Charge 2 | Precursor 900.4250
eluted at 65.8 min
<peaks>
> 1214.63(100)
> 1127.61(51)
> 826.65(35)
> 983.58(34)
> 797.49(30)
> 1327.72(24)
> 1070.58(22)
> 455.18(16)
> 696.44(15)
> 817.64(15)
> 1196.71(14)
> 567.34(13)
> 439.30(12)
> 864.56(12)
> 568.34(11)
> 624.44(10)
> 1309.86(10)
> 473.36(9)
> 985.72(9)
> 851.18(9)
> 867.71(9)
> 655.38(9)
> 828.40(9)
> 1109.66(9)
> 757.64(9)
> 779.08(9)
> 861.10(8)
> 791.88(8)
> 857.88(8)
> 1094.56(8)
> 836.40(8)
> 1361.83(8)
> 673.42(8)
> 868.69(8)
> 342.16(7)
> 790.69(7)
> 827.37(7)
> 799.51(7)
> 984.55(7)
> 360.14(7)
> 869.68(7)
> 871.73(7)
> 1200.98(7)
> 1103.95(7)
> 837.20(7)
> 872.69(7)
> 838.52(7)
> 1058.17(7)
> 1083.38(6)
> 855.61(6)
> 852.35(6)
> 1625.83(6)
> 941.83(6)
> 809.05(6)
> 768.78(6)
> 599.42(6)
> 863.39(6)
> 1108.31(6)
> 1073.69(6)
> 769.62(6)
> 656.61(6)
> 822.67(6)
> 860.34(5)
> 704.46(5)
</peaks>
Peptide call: ETEILSGSWTEQTYR
Est. probability: 0.99
Competing matches: none in contention
Modified residues: none | Monoisotopic mass: 1798.8374 Da | Precursor mass error: -1.1 ppm | Matched intensity: 54% | Cleavages seen: 11 of 14 | Stretches of unproven order: E1-E3, T13-Y14
Peak labels: 342.16 = b3-H2O | 360.14 = b3 | 439.30 = y3 | 455.18 = b4-H2O | 473.36 = b4 | 567.34 = y4 | 655.38 = b6-H2O | 673.42 = b6 | 696.44 = y5 | 797.49 = y6 | 799.51 = b8-H2O | 983.58 = y7 | 984.55 = y7 isotope | 1070.58 = y8 | 1109.66 = y9-H2O | 1127.61 = y9 | 1196.71 = y10-H2O | 1214.63 = y10 | 1327.72 = y11 | 1361.83 = b12 | 1625.83 = b14

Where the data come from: Sample source (organism): Ovis aries. Recorded for this sample: strain: Ile-de-France; material: granulosa cells from preovulatory follicles; fraction: gel band 1. Enzymatic digestion was performed using trypsin. Instrument | LTQ Orbitrap Velos. Fragment m/z values are accurate only to about 0.5.